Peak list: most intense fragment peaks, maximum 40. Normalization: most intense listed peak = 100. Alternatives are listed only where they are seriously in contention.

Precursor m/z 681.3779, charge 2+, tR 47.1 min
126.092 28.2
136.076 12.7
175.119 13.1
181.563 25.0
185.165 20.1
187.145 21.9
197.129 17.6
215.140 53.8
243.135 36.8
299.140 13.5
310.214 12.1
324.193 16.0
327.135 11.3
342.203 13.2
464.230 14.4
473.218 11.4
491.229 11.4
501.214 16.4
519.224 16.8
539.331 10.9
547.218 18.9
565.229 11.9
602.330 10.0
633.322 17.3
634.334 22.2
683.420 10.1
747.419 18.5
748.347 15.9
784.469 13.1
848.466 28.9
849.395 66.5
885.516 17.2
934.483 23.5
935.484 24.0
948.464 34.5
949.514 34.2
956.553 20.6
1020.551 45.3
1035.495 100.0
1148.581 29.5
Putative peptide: ELVATTLK[+42.0106]AM[+15.9949]AR (firm, 99%)
Modified residues: acetylation on K8 and oxidation on M10
Molecular formula: C58H104N16O19S
Theoretical neutral mass: 1360.7384 Da
Explained intensity: 41%
Cleavages seen: 8 of 11
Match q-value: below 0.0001
Observed mass: 1360.741 Da
Residues the ladder does not order: E1-L2, A9-A11
Peak annotations: 126.092 = imm. K(ac)-NH3, 175.119 = y1+, 215.140 = a2+, 243.135 = b2+, 324.193 = b3-H2O+, 342.203 = b3+, 464.230 = y4+, 634.334 = y5+, 683.420 = y6-CH4SO+, 747.419 = y6+, 784.469 = y7-CH4SO+, 848.466 = y7+, 885.516 = y8-CH4SO+, 949.514 = y8+, 956.553 = y9-CH4SO+, 1020.551 = y9+
Likely co-fragmented peptide: LTISVTDTEVER, 2+, precursor 681.86. Ions: 633.322 = y5+, 748.347 = y6+, 849.395 = y7+, 948.464 = y8+, 1035.495 = y9+, 1148.581 = y10+

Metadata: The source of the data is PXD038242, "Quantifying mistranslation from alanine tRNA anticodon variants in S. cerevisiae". Source organism: Saccharomyces cerevisiae. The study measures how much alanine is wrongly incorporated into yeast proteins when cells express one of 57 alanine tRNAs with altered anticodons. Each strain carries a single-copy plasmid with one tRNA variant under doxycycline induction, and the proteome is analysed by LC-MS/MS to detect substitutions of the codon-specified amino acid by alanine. The sample: material: cells; medium: medium lacking leucine and uracil. The proteins underwent trypsin digestion. Measured on Orbitrap Eclipse (HCD).